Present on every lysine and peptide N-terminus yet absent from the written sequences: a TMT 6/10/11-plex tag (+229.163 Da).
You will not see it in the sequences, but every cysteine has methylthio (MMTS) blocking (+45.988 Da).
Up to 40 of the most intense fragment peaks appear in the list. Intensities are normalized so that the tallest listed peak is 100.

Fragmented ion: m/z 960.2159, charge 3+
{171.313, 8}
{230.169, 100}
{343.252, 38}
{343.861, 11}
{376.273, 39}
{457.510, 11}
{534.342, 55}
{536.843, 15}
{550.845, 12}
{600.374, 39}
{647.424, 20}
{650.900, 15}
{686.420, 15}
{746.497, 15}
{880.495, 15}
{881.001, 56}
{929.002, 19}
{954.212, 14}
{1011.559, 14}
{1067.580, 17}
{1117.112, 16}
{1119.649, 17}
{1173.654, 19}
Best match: ITGKNQVTATTADGSTQVIGTK
Reliability: 0.90
Mods: only the fixed ones | Chemical formula: C115[13C]12H219N30[15N]3O41 | Calculated monoisotopic mass: 2877.6380 Da | Backbone bonds with an ion: 10 of 21 | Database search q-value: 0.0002 | Protein: Dihydrolipoyl dehydrogenase, mitochondrial (Dld, Q6P6R2) | Residues: 156-177 | Organism: Rattus norvegicus | Measured neutral mass: 2877.626 Da | Order not fixed by the main ion series: T2-Q6, T10-D13, G14-Q17, G20-T21
Peak annotations:
- cleaved tag, 230.169
- y(3), 534.342
- b(7)^2+, 600.374
- y(1), 376.273
- b(1), 343.252
- y(4), 647.424
- y(9), 1119.649
- b(13)^2+, 880.495
- b(9)^2+, 686.420
- b(8)^2+, 650.900
- y(5), 746.497
- precursor-H2O^3+, 954.212
- b(6)^2+, 550.845

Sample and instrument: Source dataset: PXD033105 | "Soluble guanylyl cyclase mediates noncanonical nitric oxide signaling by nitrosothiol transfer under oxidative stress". The study covers Mus musculus and Rattus norvegicus. The digesting enzyme was trypsin. The mass spectrometer was Q Exactive HF.